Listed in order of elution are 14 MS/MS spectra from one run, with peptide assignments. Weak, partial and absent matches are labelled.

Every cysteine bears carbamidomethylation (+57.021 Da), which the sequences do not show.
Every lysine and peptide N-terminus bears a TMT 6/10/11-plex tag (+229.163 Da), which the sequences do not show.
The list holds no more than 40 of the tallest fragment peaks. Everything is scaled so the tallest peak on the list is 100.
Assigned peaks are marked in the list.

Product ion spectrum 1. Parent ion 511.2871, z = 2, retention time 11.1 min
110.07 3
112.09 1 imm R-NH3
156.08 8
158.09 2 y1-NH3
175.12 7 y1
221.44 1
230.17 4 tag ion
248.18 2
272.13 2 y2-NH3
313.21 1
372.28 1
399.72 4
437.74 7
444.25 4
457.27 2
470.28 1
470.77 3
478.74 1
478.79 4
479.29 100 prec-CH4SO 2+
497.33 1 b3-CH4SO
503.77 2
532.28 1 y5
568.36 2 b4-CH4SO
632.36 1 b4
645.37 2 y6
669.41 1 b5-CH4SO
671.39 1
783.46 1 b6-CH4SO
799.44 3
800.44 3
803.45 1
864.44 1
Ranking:
  M[Oxidation]LAATNR [fairly confident]

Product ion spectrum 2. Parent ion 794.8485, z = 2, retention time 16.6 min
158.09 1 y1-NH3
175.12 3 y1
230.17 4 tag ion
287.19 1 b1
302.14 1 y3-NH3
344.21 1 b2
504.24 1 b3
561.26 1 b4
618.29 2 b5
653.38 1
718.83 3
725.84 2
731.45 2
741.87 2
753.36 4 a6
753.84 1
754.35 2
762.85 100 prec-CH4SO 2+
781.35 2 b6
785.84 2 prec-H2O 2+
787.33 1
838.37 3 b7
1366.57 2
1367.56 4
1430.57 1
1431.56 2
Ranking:
  GGCGGYGPGMM[Oxidation]GSR [tentative]
  GGCGGYGPGM[Oxidation]MGSR [tentative]
Localization is not certain.

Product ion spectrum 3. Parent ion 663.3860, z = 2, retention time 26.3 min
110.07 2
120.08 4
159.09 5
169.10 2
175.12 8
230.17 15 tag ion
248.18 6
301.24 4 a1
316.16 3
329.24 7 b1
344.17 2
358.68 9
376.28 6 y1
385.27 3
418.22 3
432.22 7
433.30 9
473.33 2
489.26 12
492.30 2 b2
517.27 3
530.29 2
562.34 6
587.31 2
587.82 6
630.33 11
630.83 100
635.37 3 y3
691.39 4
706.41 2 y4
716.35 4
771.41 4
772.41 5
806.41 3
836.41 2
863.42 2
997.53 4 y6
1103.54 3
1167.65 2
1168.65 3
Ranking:
  VYQAMQK [fairly confident]
Probable second peptide in the scan: YHGEFLGM[Oxidation]DEEGK (3+, m/z 662.66): y2 433.30, b2 530.29, y3 562.34, b3 587.31, b4 716.35, y5 806.41, b5 863.42

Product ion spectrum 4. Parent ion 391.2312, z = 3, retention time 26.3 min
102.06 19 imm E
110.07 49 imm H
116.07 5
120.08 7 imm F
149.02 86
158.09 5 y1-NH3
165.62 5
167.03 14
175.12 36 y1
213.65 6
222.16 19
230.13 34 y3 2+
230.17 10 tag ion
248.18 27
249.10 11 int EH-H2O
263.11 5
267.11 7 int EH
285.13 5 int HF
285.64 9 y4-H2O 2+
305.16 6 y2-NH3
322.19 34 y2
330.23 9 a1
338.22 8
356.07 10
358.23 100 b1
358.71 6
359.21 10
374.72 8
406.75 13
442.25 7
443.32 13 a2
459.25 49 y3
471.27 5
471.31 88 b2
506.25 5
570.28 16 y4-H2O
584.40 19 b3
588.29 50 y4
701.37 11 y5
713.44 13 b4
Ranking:
  QILEHFR [confident]

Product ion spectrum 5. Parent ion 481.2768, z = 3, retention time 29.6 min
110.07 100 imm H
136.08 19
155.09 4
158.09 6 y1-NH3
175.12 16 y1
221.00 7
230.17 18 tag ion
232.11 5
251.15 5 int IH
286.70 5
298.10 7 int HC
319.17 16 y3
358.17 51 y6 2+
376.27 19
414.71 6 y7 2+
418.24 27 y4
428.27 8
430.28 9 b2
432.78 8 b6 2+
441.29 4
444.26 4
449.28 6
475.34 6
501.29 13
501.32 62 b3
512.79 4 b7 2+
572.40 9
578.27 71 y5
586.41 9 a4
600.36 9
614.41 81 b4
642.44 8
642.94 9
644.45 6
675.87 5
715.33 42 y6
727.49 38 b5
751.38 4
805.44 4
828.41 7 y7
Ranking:
  SLAIIHCVGSR [confident]

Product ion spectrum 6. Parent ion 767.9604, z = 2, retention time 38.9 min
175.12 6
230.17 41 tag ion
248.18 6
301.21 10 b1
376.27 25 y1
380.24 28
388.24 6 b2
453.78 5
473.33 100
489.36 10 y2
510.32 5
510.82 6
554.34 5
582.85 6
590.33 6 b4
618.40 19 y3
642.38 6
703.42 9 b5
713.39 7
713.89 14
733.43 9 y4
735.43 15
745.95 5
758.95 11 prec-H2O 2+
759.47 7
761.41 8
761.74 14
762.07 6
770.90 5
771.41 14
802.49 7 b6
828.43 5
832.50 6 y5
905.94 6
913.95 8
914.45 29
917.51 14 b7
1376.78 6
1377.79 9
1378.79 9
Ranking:
  ASTTLVDELK [confident]

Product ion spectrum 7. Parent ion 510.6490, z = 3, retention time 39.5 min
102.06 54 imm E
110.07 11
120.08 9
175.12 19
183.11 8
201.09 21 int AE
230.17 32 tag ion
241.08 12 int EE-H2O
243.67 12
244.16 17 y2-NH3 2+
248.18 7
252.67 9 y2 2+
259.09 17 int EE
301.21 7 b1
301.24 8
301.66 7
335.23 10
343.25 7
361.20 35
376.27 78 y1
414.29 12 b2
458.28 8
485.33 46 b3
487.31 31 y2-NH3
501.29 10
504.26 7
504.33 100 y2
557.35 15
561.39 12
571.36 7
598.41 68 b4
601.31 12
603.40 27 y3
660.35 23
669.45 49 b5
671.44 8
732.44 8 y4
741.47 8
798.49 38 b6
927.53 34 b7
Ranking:
  ALALAEEVQK [confident]

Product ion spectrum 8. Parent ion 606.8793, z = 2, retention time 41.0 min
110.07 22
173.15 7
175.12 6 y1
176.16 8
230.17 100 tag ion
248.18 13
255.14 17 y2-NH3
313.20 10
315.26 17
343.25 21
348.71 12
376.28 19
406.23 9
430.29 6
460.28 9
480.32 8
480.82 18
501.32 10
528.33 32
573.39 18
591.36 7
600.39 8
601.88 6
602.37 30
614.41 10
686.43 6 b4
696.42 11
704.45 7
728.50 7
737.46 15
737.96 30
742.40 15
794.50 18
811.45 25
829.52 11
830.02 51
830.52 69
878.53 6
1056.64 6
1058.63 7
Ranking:
  TLELLAAPR [fairly confident]

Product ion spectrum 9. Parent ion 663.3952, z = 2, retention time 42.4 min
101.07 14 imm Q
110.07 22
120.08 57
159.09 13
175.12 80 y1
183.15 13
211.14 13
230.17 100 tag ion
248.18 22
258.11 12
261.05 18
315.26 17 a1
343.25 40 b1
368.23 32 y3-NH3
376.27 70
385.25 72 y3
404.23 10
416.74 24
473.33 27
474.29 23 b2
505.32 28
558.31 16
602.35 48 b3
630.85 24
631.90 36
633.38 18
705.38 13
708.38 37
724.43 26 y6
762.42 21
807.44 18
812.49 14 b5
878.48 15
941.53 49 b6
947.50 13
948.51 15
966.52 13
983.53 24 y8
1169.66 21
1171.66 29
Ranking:
  LMQPLEPLR [confident]

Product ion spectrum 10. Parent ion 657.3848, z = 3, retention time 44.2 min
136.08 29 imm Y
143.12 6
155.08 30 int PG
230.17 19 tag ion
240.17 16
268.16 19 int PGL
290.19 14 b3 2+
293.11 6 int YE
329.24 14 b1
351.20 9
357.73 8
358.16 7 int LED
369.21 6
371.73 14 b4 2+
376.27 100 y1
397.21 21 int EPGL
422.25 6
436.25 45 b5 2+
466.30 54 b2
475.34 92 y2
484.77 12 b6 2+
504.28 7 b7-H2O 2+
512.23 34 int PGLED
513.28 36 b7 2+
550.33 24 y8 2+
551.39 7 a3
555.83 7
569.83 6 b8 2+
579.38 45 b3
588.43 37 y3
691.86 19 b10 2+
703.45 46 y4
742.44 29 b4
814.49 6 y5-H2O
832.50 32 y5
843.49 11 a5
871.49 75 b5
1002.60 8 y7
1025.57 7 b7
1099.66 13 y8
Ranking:
  VHIYEPGLEDLVK [confident]

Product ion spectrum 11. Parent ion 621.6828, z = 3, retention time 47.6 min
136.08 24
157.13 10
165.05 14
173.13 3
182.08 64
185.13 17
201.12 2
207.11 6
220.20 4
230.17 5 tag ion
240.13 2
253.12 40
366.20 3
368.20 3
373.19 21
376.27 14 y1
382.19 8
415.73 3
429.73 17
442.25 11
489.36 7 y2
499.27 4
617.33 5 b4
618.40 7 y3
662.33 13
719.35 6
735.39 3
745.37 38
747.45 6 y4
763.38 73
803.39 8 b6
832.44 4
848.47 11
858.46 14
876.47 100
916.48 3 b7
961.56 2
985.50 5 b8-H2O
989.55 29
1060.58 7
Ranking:
  GCGLEGLSLEELK [fairly confident]

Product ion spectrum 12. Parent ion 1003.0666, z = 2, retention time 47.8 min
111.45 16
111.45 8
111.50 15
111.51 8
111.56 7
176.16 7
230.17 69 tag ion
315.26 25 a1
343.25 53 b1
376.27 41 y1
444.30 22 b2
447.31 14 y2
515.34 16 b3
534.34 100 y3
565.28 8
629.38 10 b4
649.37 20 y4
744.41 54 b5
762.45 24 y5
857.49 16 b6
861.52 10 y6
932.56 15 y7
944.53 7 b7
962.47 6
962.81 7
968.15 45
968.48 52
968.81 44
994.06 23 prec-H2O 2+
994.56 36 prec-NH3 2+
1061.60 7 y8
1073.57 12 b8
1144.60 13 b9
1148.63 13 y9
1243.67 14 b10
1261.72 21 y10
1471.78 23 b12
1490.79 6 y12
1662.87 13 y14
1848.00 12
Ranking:
  ITANDLSEAVLDSAK [confident]

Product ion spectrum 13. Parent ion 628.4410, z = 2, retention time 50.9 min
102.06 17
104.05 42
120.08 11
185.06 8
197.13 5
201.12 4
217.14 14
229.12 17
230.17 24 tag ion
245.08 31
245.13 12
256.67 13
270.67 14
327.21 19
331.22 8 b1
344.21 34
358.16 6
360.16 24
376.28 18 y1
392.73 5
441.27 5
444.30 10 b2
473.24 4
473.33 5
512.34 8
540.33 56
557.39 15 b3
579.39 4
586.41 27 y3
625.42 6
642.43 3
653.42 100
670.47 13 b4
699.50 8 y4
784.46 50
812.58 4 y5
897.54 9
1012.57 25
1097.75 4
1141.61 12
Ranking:
  TLILPLK [fairly confident]

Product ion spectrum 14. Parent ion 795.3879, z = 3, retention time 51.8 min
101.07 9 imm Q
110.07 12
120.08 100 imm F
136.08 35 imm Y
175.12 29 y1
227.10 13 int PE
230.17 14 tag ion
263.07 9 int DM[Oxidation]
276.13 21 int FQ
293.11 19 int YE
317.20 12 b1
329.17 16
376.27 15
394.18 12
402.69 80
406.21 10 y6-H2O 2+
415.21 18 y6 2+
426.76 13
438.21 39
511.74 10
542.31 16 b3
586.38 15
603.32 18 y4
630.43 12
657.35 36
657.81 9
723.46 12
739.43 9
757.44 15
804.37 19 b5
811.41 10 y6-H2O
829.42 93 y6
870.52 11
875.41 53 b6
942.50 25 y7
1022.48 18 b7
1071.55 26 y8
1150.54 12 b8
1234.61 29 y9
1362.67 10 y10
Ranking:
  SPQDM[Oxidation]AFQYELPEWLER [confident]

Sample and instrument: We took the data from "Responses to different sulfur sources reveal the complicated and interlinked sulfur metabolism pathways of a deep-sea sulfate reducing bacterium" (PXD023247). organism=Oceanidesulfovibrio marinus. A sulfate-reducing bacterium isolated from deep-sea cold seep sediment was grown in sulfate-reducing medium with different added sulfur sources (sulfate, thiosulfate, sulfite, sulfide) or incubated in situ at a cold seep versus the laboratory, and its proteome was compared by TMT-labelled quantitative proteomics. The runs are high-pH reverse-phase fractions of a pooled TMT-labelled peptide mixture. Peptides were produced with trypsin as the protease. Measured on Q Exactive Plus (HCD).